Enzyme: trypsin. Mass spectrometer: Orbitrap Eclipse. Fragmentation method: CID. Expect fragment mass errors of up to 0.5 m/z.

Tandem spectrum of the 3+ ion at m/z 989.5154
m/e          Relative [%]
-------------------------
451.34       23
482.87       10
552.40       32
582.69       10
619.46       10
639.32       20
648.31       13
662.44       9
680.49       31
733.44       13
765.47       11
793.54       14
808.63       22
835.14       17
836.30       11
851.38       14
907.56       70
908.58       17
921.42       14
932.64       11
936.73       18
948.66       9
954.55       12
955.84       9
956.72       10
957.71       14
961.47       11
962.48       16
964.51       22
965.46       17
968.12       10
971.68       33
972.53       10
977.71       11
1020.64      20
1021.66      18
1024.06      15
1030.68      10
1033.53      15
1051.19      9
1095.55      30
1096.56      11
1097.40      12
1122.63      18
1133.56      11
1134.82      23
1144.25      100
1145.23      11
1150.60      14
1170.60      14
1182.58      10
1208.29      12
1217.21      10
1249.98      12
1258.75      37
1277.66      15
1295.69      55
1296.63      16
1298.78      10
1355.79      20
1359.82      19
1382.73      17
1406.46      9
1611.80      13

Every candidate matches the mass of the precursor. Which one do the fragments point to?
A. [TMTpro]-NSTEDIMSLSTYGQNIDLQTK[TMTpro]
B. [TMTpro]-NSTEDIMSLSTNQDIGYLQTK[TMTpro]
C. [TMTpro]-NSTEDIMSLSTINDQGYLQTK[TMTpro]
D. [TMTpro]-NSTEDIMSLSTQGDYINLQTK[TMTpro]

Chosen: D ([TMTpro]-NSTEDIMSLSTQGDYINLQTK[TMTpro]).

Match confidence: almost certain, 99%
Peak labels: 1144.25 [b18++] | 907.56 [y5+] | 1295.69 [b9+] | 1258.75 [b20++] | 552.40 [y2+] | 680.49 [y3+] | 1095.55 [b7+] | 451.34 [y1+] | 964.51 [b6+] | 1020.64 [y6+] | 1355.79 [y9+] | 936.73 [y14++] | 965.46 [b6+ iso1] | 835.14 [b13++] | 908.58 [y5+ iso1] | 1382.73 [b10+] | 1296.63 [b9+ iso1] | 1277.66 [b9-H2O+] | 793.54 [y4+] | 851.38 [b5+] | 733.44 [b11-H2O++ or y10-H2O++] | 1611.80 [b12+] | 1208.29 [b19++] | 1096.56 [b7+ iso1] | 1030.68 [b16++] | 1182.58 [b8+] | 1298.78 [y8+] | 662.44 [y3-H2O+]